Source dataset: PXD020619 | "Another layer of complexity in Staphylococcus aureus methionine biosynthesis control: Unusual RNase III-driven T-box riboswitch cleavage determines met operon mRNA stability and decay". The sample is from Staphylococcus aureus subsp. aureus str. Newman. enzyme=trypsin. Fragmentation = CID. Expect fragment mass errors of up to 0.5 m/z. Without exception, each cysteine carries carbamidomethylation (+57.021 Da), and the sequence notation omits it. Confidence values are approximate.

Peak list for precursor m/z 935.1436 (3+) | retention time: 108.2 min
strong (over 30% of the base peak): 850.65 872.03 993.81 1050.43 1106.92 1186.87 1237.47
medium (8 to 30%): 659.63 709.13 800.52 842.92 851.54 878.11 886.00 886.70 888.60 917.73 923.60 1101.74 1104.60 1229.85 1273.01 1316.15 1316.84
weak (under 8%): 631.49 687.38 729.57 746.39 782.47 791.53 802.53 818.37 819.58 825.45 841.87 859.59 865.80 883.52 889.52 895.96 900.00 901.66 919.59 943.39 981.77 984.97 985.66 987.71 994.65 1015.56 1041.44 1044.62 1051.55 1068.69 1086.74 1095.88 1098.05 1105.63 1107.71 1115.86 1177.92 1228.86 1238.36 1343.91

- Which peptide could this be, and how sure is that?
  TASATCLLTNAPGEVSDKQLEELSLR
Estimated confidence: 0.99

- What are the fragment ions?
  - y11^2, 659.63
- b7-18, 687.38
- y12^2, 709.13
- y6, 746.39
- b8-18, 800.52
- b8, 818.37
- y15^2, 850.65
- y7, 859.59
- y24^3, 878.11
- y16^2, 886.00
- b9, 919.59
- y18^2, 993.81
- b10-18, 1015.56
- y19^2, 1050.43
- b11, 1104.60
- b11 13C, 1105.63
- y20^2, 1106.92
- y21^2, 1186.87
- y22^2, 1237.47
- y23^2, 1273.01
- y24^2, 1316.15

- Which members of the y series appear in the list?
  y6, y7, y11, y12, y15, y16, y18, y19, y20, y21, y22, y23 and y24.

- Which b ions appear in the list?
  b8, b9 and b11.

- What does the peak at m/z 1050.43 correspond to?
  m/z 1050.43 represents y19^2, namely the last 19 residues (LTNAPGEVSDKQLEELSLR), charge 2+.

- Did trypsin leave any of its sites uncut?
  After K18; 1 in total.